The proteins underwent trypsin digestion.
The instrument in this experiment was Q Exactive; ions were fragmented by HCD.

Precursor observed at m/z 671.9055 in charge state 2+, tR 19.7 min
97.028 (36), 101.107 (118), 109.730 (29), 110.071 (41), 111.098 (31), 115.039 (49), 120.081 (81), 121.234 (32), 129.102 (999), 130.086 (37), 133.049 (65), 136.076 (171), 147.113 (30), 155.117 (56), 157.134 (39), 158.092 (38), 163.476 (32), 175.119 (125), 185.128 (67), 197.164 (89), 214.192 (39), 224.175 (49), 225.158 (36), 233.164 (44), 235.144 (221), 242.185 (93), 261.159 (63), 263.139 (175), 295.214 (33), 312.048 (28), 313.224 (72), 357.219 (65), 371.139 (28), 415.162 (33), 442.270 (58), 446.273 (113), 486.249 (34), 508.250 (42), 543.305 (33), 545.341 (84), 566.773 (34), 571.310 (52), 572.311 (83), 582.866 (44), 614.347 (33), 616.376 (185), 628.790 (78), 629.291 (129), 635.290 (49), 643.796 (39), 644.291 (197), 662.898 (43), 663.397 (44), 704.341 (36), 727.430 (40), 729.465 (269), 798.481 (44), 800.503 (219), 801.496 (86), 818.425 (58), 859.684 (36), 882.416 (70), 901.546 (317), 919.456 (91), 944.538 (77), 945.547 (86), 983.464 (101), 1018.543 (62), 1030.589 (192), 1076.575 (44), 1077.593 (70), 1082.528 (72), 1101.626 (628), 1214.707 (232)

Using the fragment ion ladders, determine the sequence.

The precursor at m/z 671.9055, charge 2+, has a neutral mass of 1341.796 Da.

The y ions, taken from the C-terminus, build up from water plus a proton (19.018):
y1 175.119: +156.101 = R
y? 446.273: +271.154 = a gap, not read here
y? 545.341: +99.068 = V
y? 616.376: +71.035 = A
y? 729.465: +113.089 = L/I
y? 800.503: +71.038 = A
y? 901.546: +101.043 = T
y? 1030.589: +129.043 = E
y? 1101.626: +71.037 = A
y? 1214.707: +113.081 = L/I
End of the y ladder to MH+: 128.10 = K

b ions: N-terminus first, starting mass one proton (1.007):
b2 242.185: +241.178 = a gap consistent with K + L/I
b3 313.224: +71.039 = A
b4 442.270: +129.046 = E
b6 614.347: +172.077 = a gap consistent with A + T
b7 727.430: +113.083 = L/I
b8 798.481: +71.051 = A

These steps get as far as KLAETALAV[271.154 Da]R, leaving the gaps open. Any L could be I.

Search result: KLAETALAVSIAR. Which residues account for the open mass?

SIA accounts for the 271.154 gap (calc. 271.153).
The peptide's calculated mass is 1341.798 Da.

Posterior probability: 99%
Peaks accounted for: 1101.626 [y11], 901.546 [y9], 729.465 [y7], 1214.707 [y12], 800.503 [y8], 1030.589 [y10], 616.376 [y6], 175.119 [y1], 101.107 [a1], 446.273 [y4], 242.185 [b2], 545.341 [y5], 313.224 [b3], 185.128 [internal LA], 442.270 [b4], 224.175 [b2-H2O], 663.397 [parent-NH3^2], 798.481 [b8], 662.898 [parent-H2O^2], 727.430 [b7], 214.192 [a2], 157.134 [internal LA-CO], 158.092 [y1-NH3], 225.158 [b2-NH3], 614.347 [b6], 295.214 [b3-H2O]